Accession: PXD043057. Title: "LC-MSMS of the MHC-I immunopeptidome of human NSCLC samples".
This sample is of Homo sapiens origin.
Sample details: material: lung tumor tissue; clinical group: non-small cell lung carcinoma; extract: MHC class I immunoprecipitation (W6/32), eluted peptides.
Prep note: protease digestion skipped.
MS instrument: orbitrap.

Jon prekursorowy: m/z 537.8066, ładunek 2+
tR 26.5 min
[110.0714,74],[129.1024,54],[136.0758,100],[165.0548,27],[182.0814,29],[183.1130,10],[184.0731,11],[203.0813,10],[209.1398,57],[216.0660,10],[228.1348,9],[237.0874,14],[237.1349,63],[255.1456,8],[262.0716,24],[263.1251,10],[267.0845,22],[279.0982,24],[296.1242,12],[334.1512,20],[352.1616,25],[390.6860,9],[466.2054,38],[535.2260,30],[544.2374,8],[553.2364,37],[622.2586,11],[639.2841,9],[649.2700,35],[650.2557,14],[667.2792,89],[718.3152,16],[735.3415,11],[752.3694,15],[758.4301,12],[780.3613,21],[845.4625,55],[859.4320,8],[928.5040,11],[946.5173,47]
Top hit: KTSSFIRHV
ID confidence: 0.99
Error: +0.4 ppm | Intensity explained: 25% | Bond coverage: 4 of 8 | Source protein: Membrane-bound glycerophospholipid O-acyltransferase 2 (MBOAT2, Q6ZWT7) | Position in protein: 50-58
Fragment assignments: 110.0714: Imm-H; 237.1349: y(2)-H2O+; 845.4625: y(7)+; 946.5173: y(8)+; 758.4301: y(6)+; 928.5040: y(8)-H2O+; 255.1456: y(2)+